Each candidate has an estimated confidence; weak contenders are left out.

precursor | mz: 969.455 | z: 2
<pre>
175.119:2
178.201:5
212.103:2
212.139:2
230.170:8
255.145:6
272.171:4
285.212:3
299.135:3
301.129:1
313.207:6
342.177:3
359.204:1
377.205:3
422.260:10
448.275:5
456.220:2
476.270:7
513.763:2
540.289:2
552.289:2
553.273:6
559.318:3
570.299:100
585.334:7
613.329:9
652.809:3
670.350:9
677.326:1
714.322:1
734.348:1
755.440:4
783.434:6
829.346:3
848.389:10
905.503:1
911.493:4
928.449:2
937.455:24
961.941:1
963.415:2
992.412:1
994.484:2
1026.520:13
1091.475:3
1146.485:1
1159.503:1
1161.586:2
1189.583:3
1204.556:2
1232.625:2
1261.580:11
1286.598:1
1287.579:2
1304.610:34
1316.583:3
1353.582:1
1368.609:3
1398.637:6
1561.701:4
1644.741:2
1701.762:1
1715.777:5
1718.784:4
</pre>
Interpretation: [TMT6plex]-M[Oxidation]YHGIQDYDPNSPR - 99%
Monoisotopic mass: 1936.8941 Da; Matched intensity: 77%; Backbone bonds with an ion: 11 of 13; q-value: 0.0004; Protein: Phytanoyl-CoA dioxygenase, peroxisomal (Phyh, O35386); Organism: Mus musculus; Precursor neutral mass: 1936.895 Da; Residues whose order the peaks leave open: Y8-D9, P10-N11
Ion assignments:
175.12,y1
212.10,internal PN
230.17,tag ion
255.15,y2-NH3
272.17,y2
299.14,internal PNS
301.13,internal YH
342.18,y3-NH3
359.20,y3
377.21,b1
456.22,y4-NH3
476.27,b2-CH4SO
552.29,y5-H2O
553.27,y5-NH3
570.30,y5
613.33,b3-CH4SO
670.35,b4-CH4SO
677.33,b3
734.35,b4
783.43,b5-CH4SO
848.39,y7
911.49,b6-CH4SO
937.46,precursor-CH4SO 2+
963.42,y8
1026.52,b7-CH4SO
1091.48,y9
1189.58,b8-CH4SO
1204.56,y10
1261.58,y11
1304.61,b9-CH4SO
1368.61,b9
1398.64,y12
1561.70,y13

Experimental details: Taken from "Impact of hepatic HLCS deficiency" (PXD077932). Species sampled: Mus musculus. Experimental condition: run type: fraction series; material: liver; genotype: Hlcs floxed; time: 24 h fasted; tmt mix: eGFP-injected control and iCre-injected Hlcs liver knockout; fraction: 23. The digest was prepared with trypsin. Instrument = Orbitrap Fusion Lumos; fragmentation = HCD.